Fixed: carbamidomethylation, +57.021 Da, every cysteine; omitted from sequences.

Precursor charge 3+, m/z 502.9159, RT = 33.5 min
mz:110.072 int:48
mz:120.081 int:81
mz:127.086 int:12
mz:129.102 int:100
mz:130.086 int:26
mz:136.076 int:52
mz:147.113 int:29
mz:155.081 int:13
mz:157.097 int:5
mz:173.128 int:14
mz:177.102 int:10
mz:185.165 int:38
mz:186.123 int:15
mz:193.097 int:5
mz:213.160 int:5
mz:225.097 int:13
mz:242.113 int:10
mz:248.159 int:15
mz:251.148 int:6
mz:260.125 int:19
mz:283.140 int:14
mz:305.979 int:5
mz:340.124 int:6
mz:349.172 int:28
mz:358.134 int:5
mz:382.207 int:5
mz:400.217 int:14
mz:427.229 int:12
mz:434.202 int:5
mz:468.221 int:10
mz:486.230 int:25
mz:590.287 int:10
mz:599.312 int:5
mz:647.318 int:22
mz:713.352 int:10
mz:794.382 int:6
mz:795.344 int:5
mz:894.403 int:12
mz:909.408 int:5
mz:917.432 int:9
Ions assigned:
mz,ion
147.113,y1
349.172,y3
486.230,y4
599.312,y5
713.352,y6
186.123,b2
427.229,b5
590.287,b6
647.318,b7
794.382,b8
129.102,y1-H2O
130.086,y1-NH3
468.221,y4-H2O
127.086,GP-CO internal
155.081,GP internal
225.097,HS internal
242.113,GPS internal
251.148,LH internal
340.124,HSD internal
110.072,imm H
120.081,imm F
136.076,imm Y
ID: KGPSGYGFNLHSDK (99%)
Elemental formula: C67H99N19O21; Theoretical neutral mass: 1505.7263 Da; Error: -0.3 ppm; Backbone bonds with an ion: 9 of 13; Protein match: Na(+)/H(+) exchange regulatory cofactor NHE-RF1 (NHERF1, O14745); Protein's organism: Homo sapiens; Precursor neutral mass: 1505.726 Da

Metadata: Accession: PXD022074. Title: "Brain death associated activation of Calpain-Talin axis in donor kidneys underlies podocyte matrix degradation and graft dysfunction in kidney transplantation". Sample origin: Homo sapiens. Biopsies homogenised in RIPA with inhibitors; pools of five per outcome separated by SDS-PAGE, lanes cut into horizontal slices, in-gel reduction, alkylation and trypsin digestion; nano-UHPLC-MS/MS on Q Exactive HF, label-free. The sample: run type: fraction series; material: kidney cortex biopsy, pooled; fraction: gel slice 14. The peptides result from digestion with trypsin. Mass spectrometer used: Q Exactive HF.